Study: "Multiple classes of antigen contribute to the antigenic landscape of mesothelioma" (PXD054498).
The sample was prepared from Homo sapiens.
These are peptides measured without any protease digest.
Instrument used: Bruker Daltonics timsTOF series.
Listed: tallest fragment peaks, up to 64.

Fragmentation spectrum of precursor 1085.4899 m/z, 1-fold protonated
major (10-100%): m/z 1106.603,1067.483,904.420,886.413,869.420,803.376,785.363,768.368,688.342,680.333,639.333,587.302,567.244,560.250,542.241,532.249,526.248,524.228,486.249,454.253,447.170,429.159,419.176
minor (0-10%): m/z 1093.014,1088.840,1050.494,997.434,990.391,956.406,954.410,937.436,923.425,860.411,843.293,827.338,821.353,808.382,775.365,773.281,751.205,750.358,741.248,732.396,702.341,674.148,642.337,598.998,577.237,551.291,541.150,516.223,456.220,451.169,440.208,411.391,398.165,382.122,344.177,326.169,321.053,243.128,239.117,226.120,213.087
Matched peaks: 526.248 is y4; 639.333 is y5 +L; 768.368 is y6 +E; 869.420 is y7 +T; 447.170 is b4; 560.250 is b5 +L; 688.342 is b6 +K; 803.376 is b7 +D; 904.420 is b8 +T; 750.358 is y6-18; 429.159 is b4-18; 542.241 is b5-18; 785.363 is b7-18; 886.413 is b8-18; 419.176 is a4; 1067.483 is precursor-18; 243.128 is internal EL; 326.169 is internal TEL-18; 344.177 is internal TEL; 486.249 is internal ELKD
Proposed peptides:
* SETELKDTY, near certain
Modifications: none
Chemical formula: C46H72N10O20
Mass error: -9.0 ppm
Share of listed intensity explained: 66%
Backbone bonds with an ion: 7 of 8
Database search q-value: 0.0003
Species: Homo sapiens
Residues whose order the peaks leave open: S1-E2